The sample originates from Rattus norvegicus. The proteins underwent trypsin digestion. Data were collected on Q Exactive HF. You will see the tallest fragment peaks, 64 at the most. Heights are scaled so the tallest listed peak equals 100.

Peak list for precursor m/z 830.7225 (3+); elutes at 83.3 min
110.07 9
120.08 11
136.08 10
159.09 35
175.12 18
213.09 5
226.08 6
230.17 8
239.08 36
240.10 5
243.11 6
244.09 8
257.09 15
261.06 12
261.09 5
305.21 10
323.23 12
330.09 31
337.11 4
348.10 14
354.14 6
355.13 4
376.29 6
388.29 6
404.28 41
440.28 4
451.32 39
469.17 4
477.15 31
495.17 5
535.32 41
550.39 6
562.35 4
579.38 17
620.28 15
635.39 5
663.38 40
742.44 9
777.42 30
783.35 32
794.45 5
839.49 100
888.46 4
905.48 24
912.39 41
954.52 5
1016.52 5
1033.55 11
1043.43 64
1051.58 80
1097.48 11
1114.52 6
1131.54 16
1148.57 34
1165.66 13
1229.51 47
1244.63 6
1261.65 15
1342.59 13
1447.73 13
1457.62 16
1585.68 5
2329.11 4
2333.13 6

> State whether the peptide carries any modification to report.
Yep: a TMTpro tag on the N-terminus.

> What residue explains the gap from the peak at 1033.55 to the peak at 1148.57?
Taking the difference yields 115.02, in agreement with aspartate (D), residue mass 115.03.

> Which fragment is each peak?
y1 = 175.12; y5 = 620.28; y6 = 783.35; y7 = 912.39; y8 = 1043.43; y9 = 1229.51; y10 = 1342.59; y11 = 1457.62; y12 = 1585.68; b1 = 404.28; b2 = 535.32; b3 = 663.38; b4 = 777.42; b5 = 905.48; b6 = 1033.55; b7 = 1148.57; b8 = 1261.65; b9 = 1447.73; b5-NH3 = 888.46; b6-NH3 = 1016.52; b7-NH3 = 1131.54; b8-NH3 = 1244.63; a1 = 376.29; a3 = 635.39; int QN = 243.11; int QD = 244.09; int ME = 261.09; imm Y = 136.08; imm W = 159.09; cleaved tag = 305.21

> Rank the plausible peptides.
[+304.2071]-VMQNQQDLWMEYANMER
Reliability: 0.99

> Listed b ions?
b1, b2, b3, b4, b5, b6, b7, b8 and b9.

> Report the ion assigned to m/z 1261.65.
m/z 1261.65 is labelled b8, which refers to the first 8 residues (VMQNQQDL), charge 1+.